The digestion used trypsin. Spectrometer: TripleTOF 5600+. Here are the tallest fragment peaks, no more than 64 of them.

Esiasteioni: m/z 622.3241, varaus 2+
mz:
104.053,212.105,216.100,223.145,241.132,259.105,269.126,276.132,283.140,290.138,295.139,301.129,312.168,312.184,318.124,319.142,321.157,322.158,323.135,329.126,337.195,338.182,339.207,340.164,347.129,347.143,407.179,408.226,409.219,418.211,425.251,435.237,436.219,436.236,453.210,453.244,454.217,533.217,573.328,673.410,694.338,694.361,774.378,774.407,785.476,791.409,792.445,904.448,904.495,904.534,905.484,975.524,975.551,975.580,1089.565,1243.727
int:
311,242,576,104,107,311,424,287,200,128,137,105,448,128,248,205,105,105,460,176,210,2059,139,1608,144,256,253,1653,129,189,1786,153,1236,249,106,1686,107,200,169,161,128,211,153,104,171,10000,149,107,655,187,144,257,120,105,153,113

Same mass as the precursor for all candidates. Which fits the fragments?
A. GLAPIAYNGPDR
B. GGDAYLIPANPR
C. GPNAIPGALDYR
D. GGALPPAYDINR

GPNAIPGALDYR, choice C. The counts of b and y ions that match are 1 for A, 0 for B, 10 for C and 0 for D.

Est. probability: 0.99
Assigned peaks: internal-PN = 212.105, a3 = 241.132, b3 = 269.126, internal-PNA = 283.140, a4 = 312.168, y2-NH3 = 321.157, b4-NH3 = 323.135, y2 = 338.182, internal-AIPG = 339.207, b4 = 340.164, a5 = 425.251, b5-H2O = 435.237, b5-NH3 = 436.219, y3 = 453.210, b5 = 453.244, y6 = 694.361, y7-NH3 = 774.378, b9-NH3 = 774.407, y7 = 791.409, y8 = 904.495, y9 = 975.524, y10 = 1089.565